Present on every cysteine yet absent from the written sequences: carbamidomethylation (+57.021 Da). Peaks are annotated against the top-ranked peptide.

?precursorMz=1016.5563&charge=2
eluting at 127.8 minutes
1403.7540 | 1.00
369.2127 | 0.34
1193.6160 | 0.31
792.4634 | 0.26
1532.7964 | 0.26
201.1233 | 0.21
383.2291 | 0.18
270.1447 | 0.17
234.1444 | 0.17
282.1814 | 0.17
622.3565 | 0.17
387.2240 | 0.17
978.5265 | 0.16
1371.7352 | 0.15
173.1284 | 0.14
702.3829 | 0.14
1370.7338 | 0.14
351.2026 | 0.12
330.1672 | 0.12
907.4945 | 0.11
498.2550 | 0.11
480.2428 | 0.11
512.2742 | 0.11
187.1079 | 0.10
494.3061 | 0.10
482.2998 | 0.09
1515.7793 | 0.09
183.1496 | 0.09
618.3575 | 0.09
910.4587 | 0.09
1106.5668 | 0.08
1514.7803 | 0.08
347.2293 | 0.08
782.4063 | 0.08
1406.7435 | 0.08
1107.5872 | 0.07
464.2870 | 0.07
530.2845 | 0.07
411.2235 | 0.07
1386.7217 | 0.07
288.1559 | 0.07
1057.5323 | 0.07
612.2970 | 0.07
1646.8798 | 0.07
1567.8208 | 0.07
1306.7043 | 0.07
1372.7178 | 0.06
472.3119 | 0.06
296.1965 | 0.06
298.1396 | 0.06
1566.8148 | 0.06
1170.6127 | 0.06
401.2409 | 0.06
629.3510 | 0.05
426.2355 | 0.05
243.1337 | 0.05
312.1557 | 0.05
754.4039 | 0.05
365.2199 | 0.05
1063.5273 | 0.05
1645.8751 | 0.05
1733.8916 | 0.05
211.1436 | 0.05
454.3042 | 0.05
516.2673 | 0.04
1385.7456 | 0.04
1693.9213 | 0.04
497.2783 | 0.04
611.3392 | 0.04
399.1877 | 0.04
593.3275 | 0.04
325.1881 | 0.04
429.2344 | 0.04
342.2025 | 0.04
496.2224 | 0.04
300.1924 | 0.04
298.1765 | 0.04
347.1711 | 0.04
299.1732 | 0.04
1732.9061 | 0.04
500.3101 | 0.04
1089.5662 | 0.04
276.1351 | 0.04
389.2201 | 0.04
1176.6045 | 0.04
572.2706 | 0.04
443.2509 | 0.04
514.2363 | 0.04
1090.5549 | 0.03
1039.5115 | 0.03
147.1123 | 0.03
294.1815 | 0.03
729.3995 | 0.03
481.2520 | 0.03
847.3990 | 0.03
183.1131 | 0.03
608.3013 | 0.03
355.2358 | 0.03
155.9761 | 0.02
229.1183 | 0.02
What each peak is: 147.1123 [y1]; 234.1444 [y2]; 347.2293 [y3]; 622.3565 [y5]; 792.4634 [y7]; 907.4945 [y8]; 978.5265 [y9]; 1193.6160 [y11]; 1306.7043 [y12]; 1403.7540 [y13]; 702.3829 [y13++]; 1532.7964 [y14]; 1645.8751 [y15]; 1732.9061 [y16]; 187.1079 [b2]; 300.1924 [b3]; 387.2240 [b4]; 500.3101 [b5]; 629.3510 [b6]; 481.2520 [y9-NH3++]; 1089.5662 [y10-NH3]; 1385.7456 [y13-H2O]; 1386.7217 [y13-NH3]; 1514.7803 [y14-H2O]; 1515.7793 [y14-NH3]; 282.1814 [b3-H2O]; 369.2127 [b4-H2O]; 482.2998 [b5-H2O]; 611.3392 [b6-H2O]; 472.3119 [a5]; 173.1284 [int SL-CO]; 183.1131 [int SL-H2O]; 183.1496 [int PI-CO]; 201.1233 [int SL]; 211.1436 [int PI]; 243.1337 [int IE]; 270.1447 [int SLS-H2O]; 276.1351 [int QF]; 288.1559 [int SLS]; 298.1765 [int PIS]; 299.1732 [int GIQ]; 312.1557 [int SIE-H2O]; 330.1672 [int SIE]; 389.2201 [int IQF]; 401.2409 [int SLSI]; 426.2355 [int PISQ]; 443.2509 [int LSIE]; 612.2970 [int PISQAD]; 1646.8798 [y15 13C]
Likeliest peptide: VSLSIEPISQADGIQFISK
Estimated confidence: 0.99
PTMs: none | Formula: C91H150N22O30 | Monoisotopic mass: 2031.0888 Da | Precursor mass error: +4.5 ppm | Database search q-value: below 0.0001 | Measured neutral mass: 2031.098 Da

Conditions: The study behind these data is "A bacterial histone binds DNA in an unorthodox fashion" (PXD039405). Recorded for this sample: organism: Bdellovibrio bacteriovorus; material: cells; extract: whole cell extract; method: Q Exactive, HCD, 120 min gradient. enzyme=trypsin. The fragmentation method was HCD.